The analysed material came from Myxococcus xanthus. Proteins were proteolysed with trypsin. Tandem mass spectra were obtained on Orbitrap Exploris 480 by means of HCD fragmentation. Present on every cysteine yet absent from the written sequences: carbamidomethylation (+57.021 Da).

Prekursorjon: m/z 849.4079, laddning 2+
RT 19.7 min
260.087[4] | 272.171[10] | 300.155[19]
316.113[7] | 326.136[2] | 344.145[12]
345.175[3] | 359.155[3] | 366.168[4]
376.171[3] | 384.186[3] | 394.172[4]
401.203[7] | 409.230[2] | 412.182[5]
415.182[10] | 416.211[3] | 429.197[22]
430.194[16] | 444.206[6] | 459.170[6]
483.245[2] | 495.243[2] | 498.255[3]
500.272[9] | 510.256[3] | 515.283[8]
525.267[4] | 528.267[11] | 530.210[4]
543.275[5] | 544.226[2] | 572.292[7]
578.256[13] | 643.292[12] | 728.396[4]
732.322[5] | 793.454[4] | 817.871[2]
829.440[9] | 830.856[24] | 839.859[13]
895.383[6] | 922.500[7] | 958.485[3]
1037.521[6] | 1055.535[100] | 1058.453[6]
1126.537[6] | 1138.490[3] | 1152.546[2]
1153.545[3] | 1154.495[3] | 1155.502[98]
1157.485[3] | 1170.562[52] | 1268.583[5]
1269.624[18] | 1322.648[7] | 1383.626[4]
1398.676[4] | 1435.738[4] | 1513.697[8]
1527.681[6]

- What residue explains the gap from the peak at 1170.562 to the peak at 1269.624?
  Delta = 99.062; match: valine (V) (residue mass 99.068).

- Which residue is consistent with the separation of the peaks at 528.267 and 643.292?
  The gap equals 115.025 and corresponds to aspartate (D), which has a residue mass of 115.027.

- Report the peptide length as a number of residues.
  Length: 15 residues.

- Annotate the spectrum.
  300.155 b3, 316.113 internal ADE, 326.136 internal DEV-H2O, 344.145 internal DEV, 376.171 y3, 401.203 a4, 415.182 internal ADEV, 429.197 b4, 459.170 internal DEVD, 500.272 a5, 510.256 b5-H2O, 528.267 b5, 572.292 y5, 643.292 b6, 728.396 y6, 829.440 y7, 958.485 y8, 1037.521 y9-H2O, 1055.535 y9, 1126.537 b10, 1152.546 y10-H2O, 1153.545 y10-NH3, 1170.562 y10, 1269.624 y11, 1322.648 b12, 1398.676 y12, 1435.738 b13, 1513.697 y13

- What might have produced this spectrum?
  {"LADEVDPETRPVLED": "90%"}

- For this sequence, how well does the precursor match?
  m/z calculated: 849.4151. Resulting error: -8.4 ppm.

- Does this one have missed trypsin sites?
  None present.